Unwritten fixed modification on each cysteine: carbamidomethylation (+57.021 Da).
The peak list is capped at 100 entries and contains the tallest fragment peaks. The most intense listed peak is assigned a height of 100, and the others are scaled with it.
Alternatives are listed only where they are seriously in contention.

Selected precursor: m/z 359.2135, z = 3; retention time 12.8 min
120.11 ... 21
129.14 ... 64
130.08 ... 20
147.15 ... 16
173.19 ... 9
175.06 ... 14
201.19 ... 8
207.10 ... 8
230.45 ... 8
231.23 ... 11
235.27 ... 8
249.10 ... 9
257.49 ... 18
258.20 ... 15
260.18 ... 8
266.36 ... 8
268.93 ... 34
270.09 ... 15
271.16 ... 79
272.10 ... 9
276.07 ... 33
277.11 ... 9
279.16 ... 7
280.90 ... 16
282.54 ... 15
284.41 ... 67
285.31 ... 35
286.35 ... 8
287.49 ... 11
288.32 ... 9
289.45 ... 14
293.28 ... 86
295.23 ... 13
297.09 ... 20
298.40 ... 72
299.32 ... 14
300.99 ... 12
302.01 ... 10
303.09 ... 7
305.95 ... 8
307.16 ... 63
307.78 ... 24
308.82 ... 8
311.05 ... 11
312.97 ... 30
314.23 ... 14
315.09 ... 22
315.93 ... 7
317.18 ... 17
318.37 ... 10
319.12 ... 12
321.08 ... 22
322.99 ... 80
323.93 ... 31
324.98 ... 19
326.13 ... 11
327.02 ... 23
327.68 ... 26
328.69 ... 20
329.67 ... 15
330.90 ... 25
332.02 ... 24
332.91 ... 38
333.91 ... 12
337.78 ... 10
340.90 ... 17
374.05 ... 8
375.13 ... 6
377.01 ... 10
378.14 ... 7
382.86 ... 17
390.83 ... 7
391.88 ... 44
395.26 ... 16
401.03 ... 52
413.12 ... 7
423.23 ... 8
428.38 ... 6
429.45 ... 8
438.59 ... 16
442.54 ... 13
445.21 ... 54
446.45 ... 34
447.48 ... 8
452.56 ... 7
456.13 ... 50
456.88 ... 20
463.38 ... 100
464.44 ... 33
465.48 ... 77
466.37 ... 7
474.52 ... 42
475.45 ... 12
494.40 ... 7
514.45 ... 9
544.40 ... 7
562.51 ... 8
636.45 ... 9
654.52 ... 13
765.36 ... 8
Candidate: FKHTVSTKK
Match probability: 0.99
Alternative assignments: n/a
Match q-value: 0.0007; Observed mass: 1074.619 Da; Order taken from the database: F1-K2, T4-V5, S6-K8
Peaks accounted for:
463.38  y4
465.48  b8 2+
129.14  y1-H2O
307.16  b5 2+
401.03  y7 2+ or b7 2+
276.07  b2
464.44  y4 M+1
120.11  Imm-F
395.26  b3-H2O
147.15  y1
413.12  b3
544.40  y5-H2O

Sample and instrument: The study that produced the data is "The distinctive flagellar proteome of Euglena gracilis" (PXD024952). The sample material stems from Euglena gracilis. The sample: strain: Z1; medium: Hutner's medium; material: flagellar fraction. Proteins were cut into peptides with trypsin. Measured on LTQ Orbitrap Velos (CID). MS2 resolution: low (0.5 m/z tolerance).